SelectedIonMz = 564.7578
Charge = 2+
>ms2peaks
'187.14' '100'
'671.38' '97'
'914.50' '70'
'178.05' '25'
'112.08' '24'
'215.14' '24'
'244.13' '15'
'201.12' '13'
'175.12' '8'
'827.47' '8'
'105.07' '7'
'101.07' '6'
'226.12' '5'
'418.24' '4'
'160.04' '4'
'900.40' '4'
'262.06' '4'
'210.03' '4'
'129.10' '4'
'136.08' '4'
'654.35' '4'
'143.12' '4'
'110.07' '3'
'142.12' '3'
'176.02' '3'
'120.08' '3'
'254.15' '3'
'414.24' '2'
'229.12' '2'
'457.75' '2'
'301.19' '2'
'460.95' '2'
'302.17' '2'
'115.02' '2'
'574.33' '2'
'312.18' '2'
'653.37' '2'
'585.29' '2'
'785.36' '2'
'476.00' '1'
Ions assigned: 175.12 = y1 | 312.18 = y2 | 585.29 = y4 | 785.36 = y6 | 900.40 = y7 | 229.12 = b2 | 201.12 = a2 | 110.07 = Imm-H
Proposed sequence: DLDAEC[Carbamidomethyl]LHR, 90%
Mods: carbamidomethylation on C6
Chemical formula: C45H73N15O17S
Intensity explained: 7%
Cleavages seen: 5 of 8
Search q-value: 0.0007
From protein: Keratin, type II cytoskeletal 80 (KRT80, Q6KB66)
Position in protein: 191-199
Neutral mass: 1127.501 Da
Residues whose order the peaks leave open: D1-L2, A4-E5, C6-L7

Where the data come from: Proteins were subjected to digestion with trypsin. Instrument | Orbitrap Fusion. Where isotope peaks gave a fragment's charge, it was converted to its singly charged m/z.